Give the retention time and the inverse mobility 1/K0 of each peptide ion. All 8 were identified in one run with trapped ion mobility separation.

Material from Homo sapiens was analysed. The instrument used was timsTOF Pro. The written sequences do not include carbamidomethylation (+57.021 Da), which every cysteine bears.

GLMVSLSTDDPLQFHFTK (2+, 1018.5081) RT 84.0 min; 1/K0 = 1.257
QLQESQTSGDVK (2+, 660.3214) RT 19.2 min; 1/K0 = 0.945
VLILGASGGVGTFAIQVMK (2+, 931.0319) RT 91.9 min; 1/K0 = 1.167
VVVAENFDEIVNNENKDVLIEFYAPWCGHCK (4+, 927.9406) RT 94.6 min; 1/K0 = 1.107
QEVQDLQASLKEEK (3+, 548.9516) RT 37.9 min; 1/K0 = 0.877
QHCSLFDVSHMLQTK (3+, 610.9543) RT 59.9 min; 1/K0 = 0.908
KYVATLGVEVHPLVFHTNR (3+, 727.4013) RT 53.8 min; 1/K0 = 1.000
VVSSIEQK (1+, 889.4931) RT 17.4 min; 1/K0 = 1.176